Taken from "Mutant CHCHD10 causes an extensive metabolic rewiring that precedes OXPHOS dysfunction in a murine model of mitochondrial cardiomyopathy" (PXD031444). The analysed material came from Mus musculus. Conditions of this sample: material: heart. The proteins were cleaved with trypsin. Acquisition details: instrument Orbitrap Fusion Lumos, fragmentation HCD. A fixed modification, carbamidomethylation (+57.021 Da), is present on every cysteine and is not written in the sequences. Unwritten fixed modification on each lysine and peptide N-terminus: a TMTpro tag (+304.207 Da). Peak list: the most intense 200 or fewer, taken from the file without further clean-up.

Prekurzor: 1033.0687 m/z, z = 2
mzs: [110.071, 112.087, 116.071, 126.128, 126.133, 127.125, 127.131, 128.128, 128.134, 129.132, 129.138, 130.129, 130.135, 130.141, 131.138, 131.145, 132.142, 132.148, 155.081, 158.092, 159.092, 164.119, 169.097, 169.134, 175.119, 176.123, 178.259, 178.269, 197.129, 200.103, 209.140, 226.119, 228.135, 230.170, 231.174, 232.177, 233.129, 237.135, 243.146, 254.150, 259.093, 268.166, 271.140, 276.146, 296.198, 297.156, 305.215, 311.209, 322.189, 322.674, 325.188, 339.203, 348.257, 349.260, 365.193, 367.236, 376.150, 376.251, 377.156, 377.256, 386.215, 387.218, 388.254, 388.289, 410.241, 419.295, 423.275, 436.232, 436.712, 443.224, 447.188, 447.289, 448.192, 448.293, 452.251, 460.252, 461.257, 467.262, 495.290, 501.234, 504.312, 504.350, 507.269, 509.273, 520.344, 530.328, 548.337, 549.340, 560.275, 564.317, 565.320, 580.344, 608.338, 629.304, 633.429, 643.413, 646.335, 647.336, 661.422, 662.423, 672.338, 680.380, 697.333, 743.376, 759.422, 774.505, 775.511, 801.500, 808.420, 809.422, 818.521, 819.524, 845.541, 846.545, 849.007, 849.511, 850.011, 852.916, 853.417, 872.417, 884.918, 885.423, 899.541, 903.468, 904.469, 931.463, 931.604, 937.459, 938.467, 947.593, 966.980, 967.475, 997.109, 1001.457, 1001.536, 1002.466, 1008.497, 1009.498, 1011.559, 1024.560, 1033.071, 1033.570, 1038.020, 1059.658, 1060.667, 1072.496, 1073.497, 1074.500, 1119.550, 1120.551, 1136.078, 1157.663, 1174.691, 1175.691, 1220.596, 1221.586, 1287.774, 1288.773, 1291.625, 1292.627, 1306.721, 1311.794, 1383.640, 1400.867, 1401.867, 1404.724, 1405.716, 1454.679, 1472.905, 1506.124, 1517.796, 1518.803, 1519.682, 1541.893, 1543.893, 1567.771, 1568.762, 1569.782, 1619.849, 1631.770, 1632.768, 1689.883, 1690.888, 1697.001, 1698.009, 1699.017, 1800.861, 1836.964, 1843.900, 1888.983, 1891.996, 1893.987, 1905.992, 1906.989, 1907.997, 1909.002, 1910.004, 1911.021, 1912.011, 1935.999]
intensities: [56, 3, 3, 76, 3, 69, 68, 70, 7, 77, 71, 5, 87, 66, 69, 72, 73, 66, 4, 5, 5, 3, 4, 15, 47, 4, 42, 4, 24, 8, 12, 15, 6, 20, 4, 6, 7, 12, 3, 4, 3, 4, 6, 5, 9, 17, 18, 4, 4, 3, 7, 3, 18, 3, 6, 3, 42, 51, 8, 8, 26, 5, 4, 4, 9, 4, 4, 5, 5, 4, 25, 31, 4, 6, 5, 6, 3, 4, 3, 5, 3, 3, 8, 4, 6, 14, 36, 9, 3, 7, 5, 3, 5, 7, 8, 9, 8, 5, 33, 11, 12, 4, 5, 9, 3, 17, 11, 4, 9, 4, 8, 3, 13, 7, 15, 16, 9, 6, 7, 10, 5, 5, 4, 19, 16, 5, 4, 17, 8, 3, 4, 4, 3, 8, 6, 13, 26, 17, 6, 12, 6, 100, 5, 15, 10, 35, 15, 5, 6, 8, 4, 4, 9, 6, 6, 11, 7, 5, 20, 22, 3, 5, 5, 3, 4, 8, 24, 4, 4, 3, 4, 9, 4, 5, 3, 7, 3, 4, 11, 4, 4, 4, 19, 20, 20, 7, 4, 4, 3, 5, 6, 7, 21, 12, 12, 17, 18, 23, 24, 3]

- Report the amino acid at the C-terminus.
  Arginine, R.

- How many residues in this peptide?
  17 amino acid residues.

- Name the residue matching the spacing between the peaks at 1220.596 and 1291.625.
  Here the gap is 71.029, a match for alanine (A) with its residue mass of 71.037.

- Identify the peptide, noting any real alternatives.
  AATIIATSEGSLWGLDR - near certain

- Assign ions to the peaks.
  112.09 immonium R-17 | 126.13 reporter ion | 126.13 reporter ion | 127.13 reporter ion | 127.13 reporter ion | 128.13 reporter ion | 128.13 reporter ion | 129.13 reporter ion | 129.14 reporter ion | 130.13 reporter ion | 130.14 reporter ion | 130.14 reporter ion | 131.14 reporter ion | 131.15 reporter ion | 132.14 reporter ion | 132.15 reporter ion | 158.09 y_1-17 | 159.09 immonium W | 175.12 y_1 | 176.12 y_1 13C | 305.22 whole tag | 348.26 a_1 | 349.26 a_1 13C | 376.25 b_1 | 377.26 b_1 13C | 419.30 a_2 | 443.22 y_4-17 | 447.29 b_2 | 448.29 b_2 13C | 460.25 y_4 | 461.26 y_4 13C | 520.34 a_3 | 530.33 b_3-18 | 548.34 b_3 | 549.34 b_3 13C | 560.28 y_10^2+ | 629.30 y_5-17 | 633.43 a_4 | 643.41 b_4-18 | 646.34 y_5 | 647.34 y_5 13C | 661.42 b_4 | 662.42 b_4 13C | 759.42 y_6 | 774.51 b_5 | 775.51 b_5 13C | 845.54 b_6 | 846.55 b_6 13C | 903.47 y_8 | 904.47 y_8 13C | 1024.56 prec-17^2+ | 1033.07 prec^2+ | 1119.55 y_10 | 1120.55 y_10 13C | 1220.60 y_11 | 1291.63 y_12 | 1292.63 y_12 13C | 1306.72 b_11 | 1404.72 y_13 | 1517.80 y_14 | 1689.88 y_16